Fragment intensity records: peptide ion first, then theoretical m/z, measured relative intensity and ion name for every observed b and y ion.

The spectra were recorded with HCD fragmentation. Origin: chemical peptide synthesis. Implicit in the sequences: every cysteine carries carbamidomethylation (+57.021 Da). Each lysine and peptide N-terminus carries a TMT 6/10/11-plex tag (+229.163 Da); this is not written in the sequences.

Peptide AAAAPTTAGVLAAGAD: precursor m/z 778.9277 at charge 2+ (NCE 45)
moz=134.045 | int=3 | assignment=y1
moz=205.082 | int=3 | assignment=y2
moz=262.103 | int=1 | assignment=y3
moz=301.207 | int=7 | assignment=b1
moz=372.244 | int=14 | assignment=b2
moz=443.282 | int=36 | assignment=b3
moz=514.319 | int=100 | assignment=b4
moz=611.371 | int=1 | assignment=b5
moz=712.419 | int=12 | assignment=b6
moz=813.467 | int=7 | assignment=b7
moz=884.504 | int=6 | assignment=b8
moz=941.525 | int=24 | assignment=b9
moz=1040.594 | int=3 | assignment=b10

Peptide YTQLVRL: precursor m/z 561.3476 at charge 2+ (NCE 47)
moz=132.102 | int=4 | assignment=y1
moz=288.203 | int=10 | assignment=y2
moz=365.235 | int=17 | assignment=y6++
moz=387.271 | int=8 | assignment=y3
moz=393.234 | int=28 | assignment=b1
moz=494.281 | int=43 | assignment=b2
moz=495.800 | int=4 | assignment=b6++
moz=500.355 | int=6 | assignment=y4
moz=622.340 | int=100 | assignment=b3
moz=628.414 | int=3 | assignment=y5
moz=729.462 | int=6 | assignment=y6
moz=735.424 | int=36 | assignment=b4

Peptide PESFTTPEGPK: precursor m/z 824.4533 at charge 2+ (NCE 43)
moz=327.223 | int=4 | assignment=b1
moz=376.276 | int=42 | assignment=y1
moz=456.266 | int=85 | assignment=b2
moz=473.328 | int=64 | assignment=y2
moz=530.350 | int=100 | assignment=y3
moz=543.298 | int=65 | assignment=b3
moz=659.393 | int=11 | assignment=y4
moz=690.366 | int=39 | assignment=b4
moz=756.445 | int=75 | assignment=y5
moz=791.414 | int=31 | assignment=b5
moz=857.493 | int=9 | assignment=y6
moz=892.461 | int=17 | assignment=b6
moz=958.541 | int=4 | assignment=y7
moz=1105.609 | int=2 | assignment=y8
moz=1118.557 | int=6 | assignment=b8
moz=1175.578 | int=2 | assignment=b9
moz=1192.641 | int=2 | assignment=y9

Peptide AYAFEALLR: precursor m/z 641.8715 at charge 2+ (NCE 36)
moz=175.119 | int=100 | assignment=y1
moz=288.203 | int=8 | assignment=y2
moz=301.207 | int=48 | assignment=b1
moz=401.287 | int=5 | assignment=y3
moz=464.271 | int=25 | assignment=b2
moz=472.324 | int=49 | assignment=y4
moz=535.308 | int=32 | assignment=b3
moz=601.367 | int=5 | assignment=y5
moz=682.376 | int=26 | assignment=b4
moz=748.435 | int=11 | assignment=y6
moz=811.419 | int=52 | assignment=b5
moz=819.472 | int=17 | assignment=y7
moz=882.456 | int=64 | assignment=b6
moz=982.536 | int=22 | assignment=y8
moz=995.540 | int=30 | assignment=b7
moz=1108.624 | int=10 | assignment=b8

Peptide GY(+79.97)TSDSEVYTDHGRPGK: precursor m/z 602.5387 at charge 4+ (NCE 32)
moz=294.182 | int=3 | assignment=y6+++
moz=366.207 | int=4 | assignment=y8+++
moz=372.240 | int=4 | assignment=y5++
moz=376.276 | int=3 | assignment=y1
moz=420.561 | int=15 | assignment=y9+++
moz=440.769 | int=34 | assignment=y6++
moz=453.584 | int=10 | assignment=y10+++
moz=496.598 | int=2 | assignment=y11+++
moz=498.283 | int=13 | assignment=y7++
moz=525.609 | int=5 | assignment=y12+++
moz=530.221 | int=5 | assignment=b2
moz=530.350 | int=4 | assignment=y3
moz=548.807 | int=38 | assignment=y8++
moz=563.951 | int=2 | assignment=y13+++
moz=630.338 | int=100 | assignment=y9++
moz=679.873 | int=44 | assignment=y10++
moz=718.301 | int=5 | assignment=b4
moz=744.394 | int=13 | assignment=y11++
moz=787.910 | int=6 | assignment=y12++
moz=833.328 | int=23 | assignment=b5
moz=920.360 | int=8 | assignment=b6
moz=1049.403 | int=17 | assignment=b7
moz=1148.471 | int=5 | assignment=b8